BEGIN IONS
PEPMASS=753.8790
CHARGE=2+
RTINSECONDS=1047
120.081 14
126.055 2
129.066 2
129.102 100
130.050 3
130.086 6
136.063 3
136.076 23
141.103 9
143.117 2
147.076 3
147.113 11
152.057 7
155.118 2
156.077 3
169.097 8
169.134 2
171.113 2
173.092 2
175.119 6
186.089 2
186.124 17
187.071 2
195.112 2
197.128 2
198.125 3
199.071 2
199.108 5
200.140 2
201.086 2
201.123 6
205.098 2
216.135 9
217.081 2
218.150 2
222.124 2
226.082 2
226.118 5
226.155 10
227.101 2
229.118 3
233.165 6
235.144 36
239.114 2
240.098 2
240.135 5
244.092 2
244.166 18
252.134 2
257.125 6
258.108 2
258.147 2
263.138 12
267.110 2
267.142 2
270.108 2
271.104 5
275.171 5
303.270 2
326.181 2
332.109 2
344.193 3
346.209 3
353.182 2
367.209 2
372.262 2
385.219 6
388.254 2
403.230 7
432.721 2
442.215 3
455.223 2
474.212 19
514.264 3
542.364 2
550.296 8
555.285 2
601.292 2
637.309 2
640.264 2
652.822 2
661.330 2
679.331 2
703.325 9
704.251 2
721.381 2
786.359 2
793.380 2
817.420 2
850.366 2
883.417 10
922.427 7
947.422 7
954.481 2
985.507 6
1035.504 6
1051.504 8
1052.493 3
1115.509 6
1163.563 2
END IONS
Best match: SKQQLENEFGAGAK (secure)
Modified residues: none; Elemental formula: C64H103N19O23; Calculated monoisotopic mass: 1505.7474 Da; Precursor mass error: -2.6 ppm; Intensity explained: 37%; Bond coverage: 12 of 13; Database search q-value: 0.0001; Protein match: DUF1960-domain-containing protein (AA0117_g9394, A0A177D7Q7); Location: 66-79; Observed mass: 1505.743 Da; Termini: one end was not made by the enzyme
Fragment ions: 147.113 = y1 | 218.150 = y2 | 275.171 = y3 | 346.209 = y4 | 403.230 = y5 | 550.296 = y6 | 679.331 = y7 | 793.380 = y8 | 922.427 = y9 | 1035.504 = y10 | 1163.563 = y11 | 216.135 = b2 | 344.193 = b3 | 129.102 = y1-18 | 130.086 = y1-17 | 200.140 = y2-18 | 201.123 = y2-17 | 258.147 = y3-17 | 661.330 = y7-18 | 637.309 = y12-18^2+ | 198.125 = b2-18 | 199.108 = b2-17 | 326.181 = b3-18 | 455.223 = b4-17 | 120.081 = F immonium

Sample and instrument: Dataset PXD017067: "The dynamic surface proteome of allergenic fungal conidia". Experimental condition: organism: Alternaria alternata; material: resting conidia. The proteins underwent trypsin digestion. Spectra from Q Exactive.